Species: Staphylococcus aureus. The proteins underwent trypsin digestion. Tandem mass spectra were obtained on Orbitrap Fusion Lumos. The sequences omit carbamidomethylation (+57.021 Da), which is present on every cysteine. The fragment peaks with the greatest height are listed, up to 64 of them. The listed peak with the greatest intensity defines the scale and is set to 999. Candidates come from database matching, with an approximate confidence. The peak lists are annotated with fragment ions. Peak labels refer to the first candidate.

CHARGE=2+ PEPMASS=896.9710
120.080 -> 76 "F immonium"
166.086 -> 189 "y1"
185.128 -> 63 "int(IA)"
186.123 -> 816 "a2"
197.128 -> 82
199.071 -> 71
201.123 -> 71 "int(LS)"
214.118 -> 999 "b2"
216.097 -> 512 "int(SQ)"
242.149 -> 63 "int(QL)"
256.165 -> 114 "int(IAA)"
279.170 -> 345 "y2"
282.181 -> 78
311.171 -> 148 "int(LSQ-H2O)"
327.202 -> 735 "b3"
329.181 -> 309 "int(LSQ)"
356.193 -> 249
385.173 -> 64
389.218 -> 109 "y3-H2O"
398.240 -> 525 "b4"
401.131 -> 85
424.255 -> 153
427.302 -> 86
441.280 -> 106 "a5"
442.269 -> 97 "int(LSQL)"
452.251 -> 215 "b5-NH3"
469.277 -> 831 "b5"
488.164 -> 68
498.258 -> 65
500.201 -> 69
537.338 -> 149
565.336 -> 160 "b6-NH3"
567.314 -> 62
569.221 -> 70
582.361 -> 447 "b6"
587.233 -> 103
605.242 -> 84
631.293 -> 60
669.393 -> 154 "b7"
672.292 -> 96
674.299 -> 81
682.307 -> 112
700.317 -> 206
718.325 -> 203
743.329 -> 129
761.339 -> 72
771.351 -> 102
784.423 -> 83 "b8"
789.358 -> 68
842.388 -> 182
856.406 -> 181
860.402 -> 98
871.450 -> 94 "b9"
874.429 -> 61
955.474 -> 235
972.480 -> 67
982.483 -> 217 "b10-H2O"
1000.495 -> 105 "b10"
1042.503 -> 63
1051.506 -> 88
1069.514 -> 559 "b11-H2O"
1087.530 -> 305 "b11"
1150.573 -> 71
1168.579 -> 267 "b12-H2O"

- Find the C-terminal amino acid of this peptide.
  Phenylalanine (F)

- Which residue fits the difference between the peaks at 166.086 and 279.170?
  Here the gap is 113.084, a match for leucine or isoleucine (L/I) with its residue mass of 113.084.

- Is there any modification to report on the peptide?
  No.

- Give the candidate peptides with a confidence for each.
  NVIAALSDSESVLSQLF, secure